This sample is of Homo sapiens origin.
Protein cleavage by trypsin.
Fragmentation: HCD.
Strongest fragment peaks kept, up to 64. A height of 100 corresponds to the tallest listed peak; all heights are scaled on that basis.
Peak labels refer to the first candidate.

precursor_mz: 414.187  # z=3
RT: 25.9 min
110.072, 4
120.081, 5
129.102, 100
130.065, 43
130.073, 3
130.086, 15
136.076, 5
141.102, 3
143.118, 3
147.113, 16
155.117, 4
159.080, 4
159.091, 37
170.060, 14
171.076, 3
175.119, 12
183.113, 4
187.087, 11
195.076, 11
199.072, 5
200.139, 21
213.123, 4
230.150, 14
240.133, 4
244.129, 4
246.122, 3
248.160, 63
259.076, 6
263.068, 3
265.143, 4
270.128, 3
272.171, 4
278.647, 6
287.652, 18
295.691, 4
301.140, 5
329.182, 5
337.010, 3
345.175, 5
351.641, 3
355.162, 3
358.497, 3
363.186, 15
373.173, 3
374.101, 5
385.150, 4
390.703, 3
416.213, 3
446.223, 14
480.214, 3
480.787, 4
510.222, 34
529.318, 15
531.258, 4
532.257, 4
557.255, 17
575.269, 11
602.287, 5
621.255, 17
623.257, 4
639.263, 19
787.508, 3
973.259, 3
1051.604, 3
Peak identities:
| m/z | ion |
|---|---|
| 129.102 | y1-H2O |
| 130.086 | y1-NH3 |
| 147.113 | y1 |
| 159.091 | imm W |
| 183.113 | b2-NH3 |
| 200.139 | b2 |
| 230.150 | y2-H2O |
| 248.160 | y2 |
| 329.182 | b3 |
| 345.175 | y3-H2O |
| 363.186 | y3 |
| 416.213 | b4 |
| 446.223 | y4-CH4SO |
| 510.222 | y4 |
| 531.258 | int(KESW) |
| 575.269 | y5-CH4SO |
| 602.287 | b5 |
| 621.255 | y5-H2O |
| 639.263 | y5 |
Suggested sequence: AKESWEM(ox)DTK - high
Calculated mass: 1239.5442 Da